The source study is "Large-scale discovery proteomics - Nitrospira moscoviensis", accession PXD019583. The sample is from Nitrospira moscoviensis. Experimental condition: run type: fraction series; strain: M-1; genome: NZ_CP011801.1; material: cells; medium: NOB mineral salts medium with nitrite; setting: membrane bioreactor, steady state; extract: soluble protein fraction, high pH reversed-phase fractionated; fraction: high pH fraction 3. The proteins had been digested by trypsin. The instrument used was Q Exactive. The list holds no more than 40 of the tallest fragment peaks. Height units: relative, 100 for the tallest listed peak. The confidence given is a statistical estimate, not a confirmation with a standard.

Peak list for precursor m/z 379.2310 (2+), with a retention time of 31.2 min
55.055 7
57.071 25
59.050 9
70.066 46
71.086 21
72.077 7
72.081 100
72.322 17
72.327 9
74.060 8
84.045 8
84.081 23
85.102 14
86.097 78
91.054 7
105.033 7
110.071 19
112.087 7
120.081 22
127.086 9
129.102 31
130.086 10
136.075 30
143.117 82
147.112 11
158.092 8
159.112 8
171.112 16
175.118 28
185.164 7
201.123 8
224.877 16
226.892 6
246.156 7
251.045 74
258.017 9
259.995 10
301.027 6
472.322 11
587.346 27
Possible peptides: {"AVDLLAR": 0.95}
Modifications: none
Chemical formula: C33H60N10O10
Intensity explained: 43%
Cleavages seen: 4 of 6
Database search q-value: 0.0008
From protein: D-arabinose 5-phosphate isomerase (kdsD, A0A0K2GFH1)
Residues: 54-60
Taxon: Nitrospira moscoviensis
Annotation:
  175.118 y1
  246.156 y2
  472.322 y4
  587.346 y5
  171.112 b2
  158.092 y1-NH3
  143.117 a2
  72.081 V immonium
  86.097 L/I immonium
  112.087 R-NH3 immonium